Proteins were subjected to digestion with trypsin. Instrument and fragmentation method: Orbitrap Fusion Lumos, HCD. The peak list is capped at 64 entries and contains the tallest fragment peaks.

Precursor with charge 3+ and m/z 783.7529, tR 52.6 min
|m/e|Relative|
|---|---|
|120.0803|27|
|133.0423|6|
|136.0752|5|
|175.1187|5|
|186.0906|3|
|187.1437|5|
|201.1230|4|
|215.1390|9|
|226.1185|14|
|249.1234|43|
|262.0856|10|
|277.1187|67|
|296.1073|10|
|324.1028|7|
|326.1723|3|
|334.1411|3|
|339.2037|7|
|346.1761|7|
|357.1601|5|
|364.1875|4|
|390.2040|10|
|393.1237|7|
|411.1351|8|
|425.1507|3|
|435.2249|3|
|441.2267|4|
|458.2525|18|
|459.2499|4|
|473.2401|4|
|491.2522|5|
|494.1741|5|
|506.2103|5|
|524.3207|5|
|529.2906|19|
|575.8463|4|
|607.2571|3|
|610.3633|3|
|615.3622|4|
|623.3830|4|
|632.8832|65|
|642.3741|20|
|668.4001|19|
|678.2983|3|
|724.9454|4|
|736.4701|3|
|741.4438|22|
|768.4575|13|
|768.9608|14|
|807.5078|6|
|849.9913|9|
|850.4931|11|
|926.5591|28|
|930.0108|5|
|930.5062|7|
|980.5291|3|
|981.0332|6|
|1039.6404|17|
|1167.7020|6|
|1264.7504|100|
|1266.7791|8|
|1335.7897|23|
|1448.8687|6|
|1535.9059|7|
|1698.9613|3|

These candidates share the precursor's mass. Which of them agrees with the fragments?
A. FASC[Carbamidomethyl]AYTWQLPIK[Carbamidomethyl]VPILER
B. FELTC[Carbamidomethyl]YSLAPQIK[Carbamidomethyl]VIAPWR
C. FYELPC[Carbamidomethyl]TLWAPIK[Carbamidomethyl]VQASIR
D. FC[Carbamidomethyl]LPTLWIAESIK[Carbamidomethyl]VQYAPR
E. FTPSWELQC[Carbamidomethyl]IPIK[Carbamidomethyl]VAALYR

Option B. Matching b and y ions: 1 for A, 23 for B, 1 for C, 1 for D and 3 for E.

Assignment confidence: 90%
Explained peaks: y1 = 175.1187 | y3 = 458.2525 | y4 = 529.2906 | y5 = 642.3741 | y6 = 741.4438 | y7 = 926.5591 | y8 = 1039.6404 | y9 = 1167.7020 | y10 = 1264.7504 | y10++ = 632.8832 | y11 = 1335.7897 | y11++ = 668.4001 | y12 = 1448.8687 | y12++ = 724.9454 | y13 = 1535.9059 | y13++ = 768.4575 | y14 = 1698.9613 | y14++ = 849.9913 | y15++ = 930.0108 | y16++ = 980.5291 | b2 = 277.1187 | b3 = 390.2040 | b4 = 491.2522 | y3-NH3 = 441.2267 | y9-NH3++ = 575.8463 | b4-H2O = 473.2401 | a2 = 249.1234 | internal-LT-CO = 187.1437 | internal-SL = 201.1230 | internal-LT = 215.1390 | internal-PQ = 226.1185 | internal-TC[Carbamidomethyl] = 262.0856 | internal-C[Carbamidomethyl]Y-CO = 296.1073 | internal-C[Carbamidomethyl]Y = 324.1028 | internal-PQI = 339.2037 | internal-YSL-H2O = 346.1761 | internal-YSL = 364.1875 | internal-C[Carbamidomethyl]YS-H2O = 393.1237 | internal-C[Carbamidomethyl]YS = 411.1351 | internal-TC[Carbamidomethyl]Y = 425.1507 | internal-YSLA = 435.2249 | internal-PQIK[Carbamidomethyl] = 524.3207 | internal-PQIK[Carbamidomethyl]VI = 736.4701 | F immonium = 120.0803 | C(cam) immonium = 133.0423 | Y immonium = 136.0752 | y13++ iso1 = 768.9608 | y14++ iso1 = 850.4931 | y15++ iso1 = 930.5062 | y16++ iso1 = 981.0332